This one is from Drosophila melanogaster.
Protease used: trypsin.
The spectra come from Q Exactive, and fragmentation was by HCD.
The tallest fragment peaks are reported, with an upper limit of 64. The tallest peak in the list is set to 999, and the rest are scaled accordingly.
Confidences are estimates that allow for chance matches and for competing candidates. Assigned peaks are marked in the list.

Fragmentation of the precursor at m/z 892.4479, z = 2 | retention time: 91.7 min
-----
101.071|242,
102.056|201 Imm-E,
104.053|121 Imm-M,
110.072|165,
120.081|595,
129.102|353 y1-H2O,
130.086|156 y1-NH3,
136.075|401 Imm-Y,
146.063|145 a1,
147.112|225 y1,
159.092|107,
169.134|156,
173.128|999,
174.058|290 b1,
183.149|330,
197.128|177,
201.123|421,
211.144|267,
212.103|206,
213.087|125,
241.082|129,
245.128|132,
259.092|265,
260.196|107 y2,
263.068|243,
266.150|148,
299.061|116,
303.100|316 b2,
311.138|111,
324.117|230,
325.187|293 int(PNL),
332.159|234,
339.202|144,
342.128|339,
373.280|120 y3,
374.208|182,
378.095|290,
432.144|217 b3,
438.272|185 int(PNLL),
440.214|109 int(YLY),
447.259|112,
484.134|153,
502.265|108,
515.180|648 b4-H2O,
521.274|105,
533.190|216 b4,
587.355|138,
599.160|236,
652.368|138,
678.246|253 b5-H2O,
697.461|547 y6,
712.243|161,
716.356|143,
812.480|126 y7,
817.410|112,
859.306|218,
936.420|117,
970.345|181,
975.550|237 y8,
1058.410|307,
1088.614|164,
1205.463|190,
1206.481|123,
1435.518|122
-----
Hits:
* [Acetyl]-MEETYLYDPNLLLK	99%
Modified residues: acetylation on the N-terminus | Chemical formula: C82H126N16O26S | Precursor error: +3.5 ppm | Share of listed intensity explained: 36% | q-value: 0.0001 | Organism: Drosophila melanogaster | Neutral mass: 1782.881 Da